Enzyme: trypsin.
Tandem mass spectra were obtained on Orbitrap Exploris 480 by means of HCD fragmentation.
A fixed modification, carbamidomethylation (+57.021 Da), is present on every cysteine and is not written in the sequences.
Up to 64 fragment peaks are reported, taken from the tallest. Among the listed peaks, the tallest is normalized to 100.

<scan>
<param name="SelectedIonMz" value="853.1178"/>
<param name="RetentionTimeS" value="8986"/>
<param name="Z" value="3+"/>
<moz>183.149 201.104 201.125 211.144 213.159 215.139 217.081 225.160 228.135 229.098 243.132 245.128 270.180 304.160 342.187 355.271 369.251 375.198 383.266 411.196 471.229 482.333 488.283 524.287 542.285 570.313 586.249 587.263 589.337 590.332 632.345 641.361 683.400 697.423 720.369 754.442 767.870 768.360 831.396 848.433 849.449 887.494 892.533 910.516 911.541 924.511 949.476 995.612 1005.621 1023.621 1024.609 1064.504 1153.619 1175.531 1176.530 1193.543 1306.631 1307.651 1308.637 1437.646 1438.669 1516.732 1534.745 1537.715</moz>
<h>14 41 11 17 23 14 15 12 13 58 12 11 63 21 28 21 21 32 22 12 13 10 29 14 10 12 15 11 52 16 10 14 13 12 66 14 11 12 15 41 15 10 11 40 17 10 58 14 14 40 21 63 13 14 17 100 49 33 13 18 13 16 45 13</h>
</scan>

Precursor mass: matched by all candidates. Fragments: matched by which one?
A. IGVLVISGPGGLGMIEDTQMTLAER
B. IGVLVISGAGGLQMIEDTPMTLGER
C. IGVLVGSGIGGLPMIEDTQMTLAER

C, which is IGVLVGSGIGGLPMIEDTQMTLAER. Match counts for b and y ions: 14 for A, 4 for B and 18 for C.

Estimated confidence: almost certain, 99%
What each peak is:
183.149 → internal LP-CO
201.104 → internal PM-CO
211.144 → internal LP
213.159 → internal VL
215.139 → internal TL
217.081 → internal DT
228.135 → internal GIG
229.098 → internal PM
243.132 → internal IE
270.180 → b3
304.160 → y2
342.187 → internal LPM
355.271 → a4
369.251 → internal GVLV
375.198 → y3
383.266 → b4
471.229 → internal PMIE
482.333 → b5
488.283 → y4
589.337 → y5
683.400 → b8
720.369 → y6
767.870 → y13++
831.396 → y7-NH3
848.433 → y7
892.533 → b11-H2O
949.476 → y8
1005.621 → b12-H2O
1023.621 → b12
1064.504 → y9
1175.531 → y10-H2O
1176.530 → y10-NH3
1193.543 → y10
1306.631 → y11
1437.646 → y12
1516.732 → y13-H2O
1534.745 → y13